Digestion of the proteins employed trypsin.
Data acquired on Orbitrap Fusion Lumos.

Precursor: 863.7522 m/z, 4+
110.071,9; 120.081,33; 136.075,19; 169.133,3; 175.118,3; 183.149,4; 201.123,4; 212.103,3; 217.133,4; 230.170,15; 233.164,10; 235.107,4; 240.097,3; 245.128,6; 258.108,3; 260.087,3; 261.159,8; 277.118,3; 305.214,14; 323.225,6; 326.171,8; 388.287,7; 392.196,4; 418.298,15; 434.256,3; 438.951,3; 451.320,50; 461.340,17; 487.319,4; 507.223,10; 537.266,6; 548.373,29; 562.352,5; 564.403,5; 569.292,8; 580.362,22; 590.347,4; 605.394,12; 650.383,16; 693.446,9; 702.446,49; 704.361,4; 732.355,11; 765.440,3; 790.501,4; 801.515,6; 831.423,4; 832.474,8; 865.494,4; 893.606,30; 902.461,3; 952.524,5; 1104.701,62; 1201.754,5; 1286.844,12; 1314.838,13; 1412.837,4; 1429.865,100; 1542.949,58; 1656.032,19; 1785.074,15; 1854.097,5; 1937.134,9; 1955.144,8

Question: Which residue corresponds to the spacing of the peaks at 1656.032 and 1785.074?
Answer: The gap comes to 129.042. The residue that fits is glutamate (E), residue mass 129.043.

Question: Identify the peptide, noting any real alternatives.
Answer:
#1 [TMTpro]-K[TMTpro]GVPNPIDLLESTLYESSVVPGPK[TMTpro], probability 0.99

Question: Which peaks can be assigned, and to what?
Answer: Imm-Y at 136.075 | PN internal at 212.103 | intact tag at 305.214 | PID internal at 326.171 | y1 at 451.320 | b4-NH3 2+ at 487.319 | PNPID internal at 537.266 | y2 at 548.373 | y3 at 605.394 | y4 at 702.446 | y5 at 801.515 | b3 at 893.606 | b5 at 1104.701 | b6 at 1201.754 | a7 at 1286.844 | b7 at 1314.838 | b8-NH3 at 1412.837 | b8 at 1429.865 | b9 at 1542.949 | b10 at 1656.032 | b11 at 1785.074 | b12-H2O at 1854.097 | b13-H2O at 1955.144